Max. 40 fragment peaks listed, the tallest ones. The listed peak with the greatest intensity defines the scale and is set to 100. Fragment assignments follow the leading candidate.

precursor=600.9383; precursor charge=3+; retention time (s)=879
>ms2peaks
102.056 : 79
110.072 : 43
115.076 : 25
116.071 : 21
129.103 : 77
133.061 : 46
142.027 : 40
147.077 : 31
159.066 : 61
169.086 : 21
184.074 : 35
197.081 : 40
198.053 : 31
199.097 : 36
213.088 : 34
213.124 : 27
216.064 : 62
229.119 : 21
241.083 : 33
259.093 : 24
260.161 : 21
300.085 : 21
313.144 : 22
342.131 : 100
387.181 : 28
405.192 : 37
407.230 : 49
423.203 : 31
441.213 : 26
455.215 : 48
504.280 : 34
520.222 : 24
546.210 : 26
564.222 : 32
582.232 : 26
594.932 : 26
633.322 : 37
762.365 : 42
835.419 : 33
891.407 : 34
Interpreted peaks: 102.056 (imm. E), 110.072 (imm. H), 762.365 (y(6)), 633.322 (y(5)), 504.280 (y(4)), 891.407 (y(7)), 594.932 (prec-H2O+++), 520.222 (b(8)++)
Sequences that fit: {"HKQEEEEEEEERLS": 0.90}
Elemental formula: C72H113N21O33
Calculated monoisotopic mass: 1799.7810 Da
Intensity explained: 21%
Backbone bonds with an ion: 4 of 13
Protein: Chromogranin-A (Chga, P26339)
Protein positions: 337-350

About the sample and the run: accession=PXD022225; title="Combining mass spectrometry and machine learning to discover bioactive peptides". Sample species: Mus musculus. Sample details: material: brain; strain: C57BL/KS; genotype: Lepr db/+; health: lean control; time: age 15 weeks. The peptides went into the measurement without being digested by a protease. Fragmentation was done with HCD.